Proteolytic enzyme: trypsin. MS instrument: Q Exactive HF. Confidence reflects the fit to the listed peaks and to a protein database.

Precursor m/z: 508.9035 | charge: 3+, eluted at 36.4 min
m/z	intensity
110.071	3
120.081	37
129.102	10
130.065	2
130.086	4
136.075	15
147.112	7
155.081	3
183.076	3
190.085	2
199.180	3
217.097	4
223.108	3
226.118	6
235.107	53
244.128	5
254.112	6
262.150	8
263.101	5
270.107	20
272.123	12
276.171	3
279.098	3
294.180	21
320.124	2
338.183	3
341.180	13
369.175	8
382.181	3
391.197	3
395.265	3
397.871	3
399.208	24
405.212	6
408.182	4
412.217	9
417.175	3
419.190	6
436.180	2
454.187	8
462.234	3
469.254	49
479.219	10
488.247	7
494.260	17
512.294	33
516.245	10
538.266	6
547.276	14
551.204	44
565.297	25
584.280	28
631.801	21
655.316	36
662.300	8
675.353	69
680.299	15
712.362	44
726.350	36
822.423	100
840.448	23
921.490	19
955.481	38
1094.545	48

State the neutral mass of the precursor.
The value is 1523.689 Da, the product of (m/z − 1.00728) and 3.

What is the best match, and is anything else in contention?
DFGSYDKFAAEFK
Confidence: near certain, 99%
Also possible: n/a

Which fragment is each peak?
120.081 (Imm-F); 129.102 (y1-H2O); 130.086 (y1-NH3); 136.075 (Imm-Y); 147.112 (y1); 235.107 (a2); 254.112 (int(AAE-H2O)); 263.101 (b2); 272.123 (int(AAE)); 276.171 (y2-H2O); 294.180 (y2); 320.124 (b3); 391.197 (int(DKF)); 405.212 (y3-H2O); 412.217 (y7-NH3^2); 419.190 (int(FAAE)); 462.234 (int(DKFA)); 494.260 (y4); 565.297 (y5); 631.801 (y11^2); 712.362 (y6); 840.448 (y7); 955.481 (y8)

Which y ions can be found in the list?
y1, y2, y4, y5, y6, y7, y8 and y11.